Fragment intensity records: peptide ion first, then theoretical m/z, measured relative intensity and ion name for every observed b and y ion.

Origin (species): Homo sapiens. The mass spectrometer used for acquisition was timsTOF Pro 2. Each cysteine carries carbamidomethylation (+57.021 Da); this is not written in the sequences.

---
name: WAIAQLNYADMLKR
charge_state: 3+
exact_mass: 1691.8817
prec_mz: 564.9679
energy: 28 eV
mz: [258.124,371.208,416.298,442.245,505.758,547.338,562.300,626.329,661.848,662.365,683.388,718.390,733.403,753.909,797.430,896.466,960.494,1010.509,1123.593,1251.651,1322.688]
intensity: [0.319,0.276,0.303,0.124,0.346,0.357,0.470,0.838,0.724,0.697,0.184,1.000,0.503,0.573,0.189,0.292,0.368,0.265,0.065,0.114,0.373]
ion: ["b2","b3","y3","b4","y8++","y4","y9++","y10++","y11++","y5","b6","y12++","y6","y13++","b7","y7","b8","y8","y9","y10","y11"]

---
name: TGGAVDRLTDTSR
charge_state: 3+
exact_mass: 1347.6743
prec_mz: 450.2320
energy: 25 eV
mz: [363.199,478.226,531.781,567.299,579.273,587.789,595.810,624.321,657.331,692.357,986.490]
intensity: [0.139,0.117,0.361,0.342,0.414,0.244,0.361,1.000,0.083,0.233,0.120]
ion: ["y3","y4","y9++","y10++","y5","b12++","y11++","y12++","b7","y6","b10"]

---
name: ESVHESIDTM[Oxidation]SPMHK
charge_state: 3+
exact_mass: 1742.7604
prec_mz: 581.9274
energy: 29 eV
mz: [284.172,300.152,316.150,373.670,415.212,424.194,449.201,453.209,481.707,499.725,512.265,538.249,573.243,581.765,582.252,599.297,646.286,665.285,669.284,714.816,746.332,764.350,782.368,799.335,807.866,847.380,897.395,962.407,998.443,1145.478,1291.566]
intensity: [1.000,0.364,0.327,0.401,0.290,0.617,0.376,0.376,0.654,0.481,0.593,0.364,0.420,0.494,0.475,0.661,0.389,0.370,0.364,0.173,0.617,0.414,0.278,0.389,0.352,0.222,0.265,0.395,0.062,0.136,0.346]
ion: ["y2","y5++","b3","y6++","y3","y7++","b8++","b4","y8++","b9++","y4","y9++","b10++","y10++","b5","y5","y11++","b12++","b6","y12++","y6","y13++","b7","b14++","y14++","y7","b8","y8","b9","b10","y11"]

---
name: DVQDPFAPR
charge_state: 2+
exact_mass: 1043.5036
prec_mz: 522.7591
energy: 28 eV
mz: [272.172,343.161,343.209,458.188,490.277,555.241,587.330,702.309,702.357,773.346,830.416]
intensity: [0.283,0.189,0.207,0.180,0.304,0.183,0.758,0.136,0.958,0.130,1.000]
ion: ["y2","b3","y3","b4","y4","b5","y5","b6","y6","b7","y7"]

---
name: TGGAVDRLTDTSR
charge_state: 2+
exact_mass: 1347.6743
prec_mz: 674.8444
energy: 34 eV
mz: [216.098,363.199,579.273,657.331,692.357,770.416,871.463,986.490]
intensity: [0.910,0.974,0.500,0.769,0.333,0.192,0.551,1.000]
ion: ["b3","y3","y5","b7","y6","b8","b9","b10"]

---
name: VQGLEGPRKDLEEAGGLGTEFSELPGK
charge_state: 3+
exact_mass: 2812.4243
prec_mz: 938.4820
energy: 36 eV
mz: [285.156,301.187,414.271,527.282,540.793,630.346,661.857,726.378,761.897,777.414,875.460,906.457,954.495,1019.016,1064.526,1234.631,1257.130,1265.145,1291.653]
intensity: [0.219,0.342,0.179,0.228,0.455,0.260,0.463,0.553,0.342,0.471,0.301,0.268,0.732,0.521,0.463,0.081,1.000,0.829,0.171]
ion: ["b3","y3","y4","b5","b10++","y6","b12++","b13++","b14++","y7","b17++","y8","b19++","b20++","y10","y12","b24++","y24++","y13"]

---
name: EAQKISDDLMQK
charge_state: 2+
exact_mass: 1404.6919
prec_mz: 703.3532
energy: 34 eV
mz: [406.212,457.241,519.296,570.325,634.323,657.357,749.350,772.384,836.382,887.411,949.466,1000.495,1077.561,1131.535]
intensity: [0.282,0.400,0.518,0.447,0.424,0.859,0.859,0.647,1.000,0.506,0.753,0.118,0.529,0.412]
ion: ["y3","b4","y4","b5","y5","b6","y6","b7","y7","b8","y8","b9","y9","b10"]

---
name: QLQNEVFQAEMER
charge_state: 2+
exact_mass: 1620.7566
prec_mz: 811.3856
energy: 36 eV
mz: [242.150,304.162,435.202,613.294,712.362,763.340,859.431,910.409,1009.477]
intensity: [0.333,0.808,1.000,0.603,0.603,0.474,0.423,0.692,0.461]
ion: ["b2","y2","y3","b5","b6","y6","b7","y7","y8"]

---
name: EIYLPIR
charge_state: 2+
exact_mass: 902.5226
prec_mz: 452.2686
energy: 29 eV
mz: [243.134,288.203,385.256,406.197,498.340,661.403,774.487]
intensity: [0.092,0.097,0.681,0.070,0.211,1.000,0.068]
ion: ["b2","y2","y3","b3","y4","y5","y6"]

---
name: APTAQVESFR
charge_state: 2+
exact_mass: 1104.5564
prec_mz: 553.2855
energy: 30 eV
mz: [270.145,322.187,341.182,409.219,469.241,538.262,568.309,637.330,697.352,765.389,784.384,836.426,931.452,937.474,1034.526]
intensity: [0.105,0.004,0.091,0.138,0.086,0.431,0.140,0.713,0.060,0.861,0.005,0.852,0.015,1.000,0.171]
ion: ["b3","y2","b4","y3","b5","y4","b6","y5","b7","y6","b8","y7","b9","y8","y9"]